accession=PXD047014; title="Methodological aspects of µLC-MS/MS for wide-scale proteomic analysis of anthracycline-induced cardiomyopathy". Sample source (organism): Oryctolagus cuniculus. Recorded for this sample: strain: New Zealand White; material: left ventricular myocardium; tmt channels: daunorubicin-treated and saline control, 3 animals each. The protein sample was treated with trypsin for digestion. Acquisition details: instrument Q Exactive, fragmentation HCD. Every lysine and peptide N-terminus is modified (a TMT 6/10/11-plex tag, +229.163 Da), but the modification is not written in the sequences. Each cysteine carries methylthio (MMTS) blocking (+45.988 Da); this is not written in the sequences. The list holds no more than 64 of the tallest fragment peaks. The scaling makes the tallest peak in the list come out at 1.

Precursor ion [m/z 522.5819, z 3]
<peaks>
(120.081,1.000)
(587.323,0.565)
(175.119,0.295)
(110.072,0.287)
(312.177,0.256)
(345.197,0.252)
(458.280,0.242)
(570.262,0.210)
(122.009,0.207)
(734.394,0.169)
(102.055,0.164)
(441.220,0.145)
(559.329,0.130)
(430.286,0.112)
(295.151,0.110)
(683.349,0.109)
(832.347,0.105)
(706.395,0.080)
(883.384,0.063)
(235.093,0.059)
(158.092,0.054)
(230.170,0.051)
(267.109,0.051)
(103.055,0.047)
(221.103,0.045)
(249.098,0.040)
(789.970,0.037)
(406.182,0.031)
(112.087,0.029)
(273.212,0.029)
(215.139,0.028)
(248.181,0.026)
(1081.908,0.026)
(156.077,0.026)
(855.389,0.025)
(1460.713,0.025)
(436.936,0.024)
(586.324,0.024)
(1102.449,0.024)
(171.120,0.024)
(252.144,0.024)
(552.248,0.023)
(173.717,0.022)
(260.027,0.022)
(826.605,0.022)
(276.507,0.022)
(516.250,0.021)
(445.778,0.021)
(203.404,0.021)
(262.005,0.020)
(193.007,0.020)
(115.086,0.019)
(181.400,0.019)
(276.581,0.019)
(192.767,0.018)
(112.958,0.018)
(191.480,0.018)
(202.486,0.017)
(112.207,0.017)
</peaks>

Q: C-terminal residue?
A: Arginine (R)

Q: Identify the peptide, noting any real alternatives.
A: DLEFCLEEHR (99%)

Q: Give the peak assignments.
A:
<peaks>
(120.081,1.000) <imm. F>
(587.323,0.565) <b3>
(175.119,0.295) <y1>
(110.072,0.287) <imm. H>
(312.177,0.256) <y2>
(345.197,0.252) <b1>
(458.280,0.242) <b2>
(570.262,0.210) <y4>
(122.009,0.207) <unassigned>
(734.394,0.169) <b4>
(102.055,0.164) <imm. E>
(441.220,0.145) <y3>
(559.329,0.130) <a3>
(430.286,0.112) <a2>
(295.151,0.110) <y2-NH3>
(683.349,0.109) <y5>
(832.347,0.105) <y6>
(706.395,0.080) <a4>
(883.384,0.063) <b5>
(235.093,0.059) <unassigned>
(158.092,0.054) <y1-NH3>
(230.170,0.051) <cleaved tag>
(267.109,0.051) <internal EH>
(103.055,0.047) <unassigned>
(221.103,0.045) <unassigned>
(249.098,0.040) <internal EH-H2O>
(789.970,0.037) <unassigned>
(406.182,0.031) <unassigned>
(112.087,0.029) <imm. R-NH3>
(273.212,0.029) <unassigned>
(215.139,0.028) <unassigned>
(248.181,0.026) <unassigned>
(1081.908,0.026) <unassigned>
(156.077,0.026) <unassigned>
(855.389,0.025) <a5>
(1460.713,0.025) <unassigned>
(436.936,0.024) <unassigned>
(586.324,0.024) <unassigned>
(1102.449,0.024) <unassigned>
(171.120,0.024) <unassigned>
(252.144,0.024) <unassigned>
(552.248,0.023) <y4-H2O>
(173.717,0.022) <unassigned>
(260.027,0.022) <unassigned>
(826.605,0.022) <unassigned>
(276.507,0.022) <unassigned>
(516.250,0.021) <unassigned>
(445.778,0.021) <unassigned>
(203.404,0.021) <unassigned>
(262.005,0.020) <unassigned>
(193.007,0.020) <unassigned>
(115.086,0.019) <unassigned>
(181.400,0.019) <unassigned>
(276.581,0.019) <unassigned>
(192.767,0.018) <unassigned>
(112.958,0.018) <unassigned>
(191.480,0.018) <unassigned>
(202.486,0.017) <unassigned>
(112.207,0.017) <unassigned>
</peaks>

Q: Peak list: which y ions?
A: y1, y2, y3, y4, y5 and y6.